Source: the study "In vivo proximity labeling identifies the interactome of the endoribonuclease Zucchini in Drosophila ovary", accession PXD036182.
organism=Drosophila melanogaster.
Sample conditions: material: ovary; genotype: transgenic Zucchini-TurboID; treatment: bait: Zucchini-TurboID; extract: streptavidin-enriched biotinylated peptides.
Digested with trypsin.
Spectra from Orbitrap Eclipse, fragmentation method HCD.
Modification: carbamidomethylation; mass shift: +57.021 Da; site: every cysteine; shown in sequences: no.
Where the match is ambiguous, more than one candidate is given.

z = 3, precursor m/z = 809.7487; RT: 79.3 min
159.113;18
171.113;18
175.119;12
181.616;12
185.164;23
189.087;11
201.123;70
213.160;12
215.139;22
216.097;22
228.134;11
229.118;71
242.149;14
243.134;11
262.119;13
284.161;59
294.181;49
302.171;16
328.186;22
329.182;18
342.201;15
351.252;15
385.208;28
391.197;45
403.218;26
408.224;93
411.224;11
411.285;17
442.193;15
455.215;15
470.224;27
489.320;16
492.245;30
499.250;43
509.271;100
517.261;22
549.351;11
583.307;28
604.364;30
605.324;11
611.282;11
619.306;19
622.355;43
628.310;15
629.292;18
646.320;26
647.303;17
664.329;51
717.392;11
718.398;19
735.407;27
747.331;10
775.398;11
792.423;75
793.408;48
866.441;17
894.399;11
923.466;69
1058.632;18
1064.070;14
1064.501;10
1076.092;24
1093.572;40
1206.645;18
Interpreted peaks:
604.364 y6
735.407 y7
866.441 y8
923.466 y9
1093.572 y11
1206.645 y12
229.118 b2
328.186 b3
717.392 y7-H2O
201.123 a2
228.134 internal-GLG
284.161 internal-VPS
302.171 internal-STI
442.193 internal-PSEQ
Rank 1: DIVPSEQTFGFLGLGMMGSTIVK, strong, 90%
Precursor mass error: +0.7 ppm; Cleavages seen: 8 of 22; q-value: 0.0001; Source protein: Cytokine-like nuclear factor N-PAC (Ndf, Q8T079); Measured neutral mass: 2426.224 Da